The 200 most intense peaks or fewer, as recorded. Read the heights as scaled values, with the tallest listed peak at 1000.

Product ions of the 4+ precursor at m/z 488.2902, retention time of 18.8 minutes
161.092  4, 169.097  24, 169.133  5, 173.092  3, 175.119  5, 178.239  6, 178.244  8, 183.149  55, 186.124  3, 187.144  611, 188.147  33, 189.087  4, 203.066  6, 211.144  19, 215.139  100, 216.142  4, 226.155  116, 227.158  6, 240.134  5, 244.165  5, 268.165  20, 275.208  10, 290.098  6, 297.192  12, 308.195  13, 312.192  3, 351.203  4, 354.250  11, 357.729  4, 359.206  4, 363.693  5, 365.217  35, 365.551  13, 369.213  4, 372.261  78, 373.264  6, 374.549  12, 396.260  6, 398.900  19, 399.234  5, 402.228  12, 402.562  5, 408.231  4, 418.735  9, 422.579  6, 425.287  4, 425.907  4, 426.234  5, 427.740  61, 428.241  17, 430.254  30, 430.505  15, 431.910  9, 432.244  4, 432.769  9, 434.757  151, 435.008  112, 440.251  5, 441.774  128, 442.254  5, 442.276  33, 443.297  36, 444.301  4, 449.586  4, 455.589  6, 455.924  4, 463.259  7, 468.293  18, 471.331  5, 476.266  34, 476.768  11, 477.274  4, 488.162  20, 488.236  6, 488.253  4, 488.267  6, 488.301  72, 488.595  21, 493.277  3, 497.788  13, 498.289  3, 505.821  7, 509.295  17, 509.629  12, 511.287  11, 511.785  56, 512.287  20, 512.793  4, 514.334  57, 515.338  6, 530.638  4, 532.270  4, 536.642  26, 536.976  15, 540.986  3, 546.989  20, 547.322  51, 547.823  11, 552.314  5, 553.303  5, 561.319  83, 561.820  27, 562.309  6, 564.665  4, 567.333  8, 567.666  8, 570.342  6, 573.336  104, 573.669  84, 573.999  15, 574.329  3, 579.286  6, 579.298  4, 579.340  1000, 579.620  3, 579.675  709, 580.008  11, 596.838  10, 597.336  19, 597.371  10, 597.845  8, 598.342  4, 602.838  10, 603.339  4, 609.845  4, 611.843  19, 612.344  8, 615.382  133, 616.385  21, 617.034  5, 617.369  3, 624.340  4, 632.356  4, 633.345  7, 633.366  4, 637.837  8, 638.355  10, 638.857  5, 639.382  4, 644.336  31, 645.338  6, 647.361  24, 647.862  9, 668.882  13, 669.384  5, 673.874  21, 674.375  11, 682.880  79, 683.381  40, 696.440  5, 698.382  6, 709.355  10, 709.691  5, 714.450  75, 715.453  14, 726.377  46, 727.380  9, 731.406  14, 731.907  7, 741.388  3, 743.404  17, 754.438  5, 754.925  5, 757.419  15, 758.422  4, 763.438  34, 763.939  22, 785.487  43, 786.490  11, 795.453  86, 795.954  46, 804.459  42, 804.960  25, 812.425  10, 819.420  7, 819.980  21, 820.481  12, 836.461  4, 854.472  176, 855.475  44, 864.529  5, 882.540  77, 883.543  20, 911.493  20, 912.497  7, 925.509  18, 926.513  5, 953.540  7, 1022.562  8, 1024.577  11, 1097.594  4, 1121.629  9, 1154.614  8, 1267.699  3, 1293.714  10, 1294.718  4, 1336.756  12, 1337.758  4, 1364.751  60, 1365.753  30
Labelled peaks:
ion	m/z
y(2)	275.208
y(3)	372.261
y(4)	443.297
y(5)	514.334
y(6)	615.382
y(6)++	308.195
y(7)	714.450
y(7)++	357.729
y(8)	785.487
y(9)	882.540
y(9)++	441.774
y(10)++	505.821
y(11)++	570.342
y(14)++	763.438
y(14)+++	509.295
y(15)++	819.980
y(15)+++	546.989
y(16)+++	579.340
y(16)++++	434.757
y(17)+++	617.034
b(2)	215.139
b(3)	312.192
y(3)-H2O	354.250
y(4)-H2O	425.287
y(6)-H2O	597.371
y(7)-H2O	696.440
y(9)-H2O	864.529
y(9)-H2O++	432.769
y(14)-NH3++	754.925
b(11)-H2O++	609.845
a(2)	187.144
internal-PA	169.097
internal-TA	173.092
internal-IP-CO	183.149
internal-IP	211.144
internal-KP	226.155
internal-AAP	240.134
internal-PAV	268.165
internal-KPA	297.192
internal-PAVT	369.213
internal-KPAV	396.260
internal-EKPA	426.234
internal-PAVTA	440.251
internal-PITR	468.293
internal-PAVTAA	511.287
internal-PITRE	597.336
internal-PITREE	726.377
a(2) iso1	188.147
b(2) iso1	216.142
internal-KP iso1	227.158
y(3) iso1	373.264
y(16)++++ iso1	435.008
y(9)++ iso1	442.276
y(4) iso1	444.301
y(14)+++ iso1	509.629
y(5) iso1	515.338
y(16)+++ iso1	579.675
y(16)+++ iso2	580.008
internal-PITRE iso1	598.342
y(6) iso1	616.385
y(17)+++ iso1	617.369
y(7) iso1	715.453
internal-PITREE iso1	727.380
y(14)++ iso1	763.939
y(8) iso1	786.490
y(15)++ iso1	820.481
y(9) iso1	883.543
Rank 1: TIPITREEKPAVTAAPKK, probability 99%
Molecular formula: C87H152N24O26
Precursor error: +0.4 ppm
Matched intensity: 65%
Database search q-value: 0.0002
Measured neutral mass: 1949.132 Da

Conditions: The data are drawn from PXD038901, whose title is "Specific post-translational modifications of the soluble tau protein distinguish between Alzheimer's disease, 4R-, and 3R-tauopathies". The sample under study is from Homo sapiens. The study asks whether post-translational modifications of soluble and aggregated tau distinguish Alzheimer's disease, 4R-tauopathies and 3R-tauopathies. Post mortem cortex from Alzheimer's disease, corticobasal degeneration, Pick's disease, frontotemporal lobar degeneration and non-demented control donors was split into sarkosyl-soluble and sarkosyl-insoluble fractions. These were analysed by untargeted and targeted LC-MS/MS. Sarkosyl fractionation of cortex; soluble tau immunoprecipitated (HJ8.7), insoluble pellet urea-solubilised; trypsin digestion; nanoLC C18, Orbitrap Fusion Lumos, DDA HCD for PTMs and SureQuant PRM with AQUA peptides for isoforms. Conditions of this sample: material: post mortem brain cortex. The digesting enzyme was trypsin. Instrument and fragmentation method: Orbitrap Fusion Lumos, HCD.